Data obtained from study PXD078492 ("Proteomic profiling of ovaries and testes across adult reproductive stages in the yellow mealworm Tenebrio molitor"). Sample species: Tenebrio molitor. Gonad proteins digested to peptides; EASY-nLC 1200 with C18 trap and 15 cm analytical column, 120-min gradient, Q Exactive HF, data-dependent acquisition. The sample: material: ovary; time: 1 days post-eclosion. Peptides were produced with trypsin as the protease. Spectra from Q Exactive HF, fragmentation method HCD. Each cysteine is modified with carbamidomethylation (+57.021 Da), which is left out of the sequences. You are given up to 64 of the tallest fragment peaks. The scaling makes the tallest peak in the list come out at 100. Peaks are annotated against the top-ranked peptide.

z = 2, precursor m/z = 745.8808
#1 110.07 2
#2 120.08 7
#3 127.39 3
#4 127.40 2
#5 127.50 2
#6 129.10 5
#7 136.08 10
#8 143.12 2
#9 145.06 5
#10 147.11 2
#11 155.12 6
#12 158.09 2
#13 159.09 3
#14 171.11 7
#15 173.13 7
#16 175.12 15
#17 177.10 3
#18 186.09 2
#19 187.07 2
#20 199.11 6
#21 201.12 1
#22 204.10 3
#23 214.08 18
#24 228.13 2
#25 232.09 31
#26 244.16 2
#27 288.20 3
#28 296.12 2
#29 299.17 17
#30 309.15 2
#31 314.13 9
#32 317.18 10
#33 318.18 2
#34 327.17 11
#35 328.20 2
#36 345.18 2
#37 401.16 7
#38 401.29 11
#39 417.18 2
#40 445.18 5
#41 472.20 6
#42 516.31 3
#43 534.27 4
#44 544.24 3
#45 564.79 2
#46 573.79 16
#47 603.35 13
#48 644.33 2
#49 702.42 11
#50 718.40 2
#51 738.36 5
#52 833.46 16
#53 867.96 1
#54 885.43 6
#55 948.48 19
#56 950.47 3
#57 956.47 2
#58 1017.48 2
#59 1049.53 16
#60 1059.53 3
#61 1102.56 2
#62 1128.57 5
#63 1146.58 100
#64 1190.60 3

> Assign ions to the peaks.
145.06 b2, 158.09 y1-NH3, 171.11 PT-CO internal, 173.13 SI-CO internal, 175.12 y1, 199.11 PT internal, 201.12 SI internal, 204.10 a3, 214.08 b3-H2O, 232.09 b3, 288.20 y2, 296.12 PTD-H2O internal, 314.13 PTD internal, 317.18 a4, 327.17 b4-H2O, 345.18 b4, 401.29 y3, 445.18 PTDM internal, 516.31 y4, 544.24 PTDMV internal, 564.79 y10-H2O++, 573.79 y10++, 603.35 y5, 702.42 y6, 833.46 y7, 948.48 y8, 1049.53 y9, 1128.57 y10-H2O, 1146.58 y10

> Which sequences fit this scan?
#1 SGSIPTDMVSDILR - 0.99

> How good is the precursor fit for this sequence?
Calc. m/z 745.8796, error +1.6 ppm.

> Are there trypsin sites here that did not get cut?
No.

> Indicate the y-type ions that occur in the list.
y1, y2, y3, y4, y5, y6, y7, y8, y9 and y10.

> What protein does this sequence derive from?
EF-hand domain-containing protein (GEV33_011370, A0A8J6L9X2), residues 105 to 118.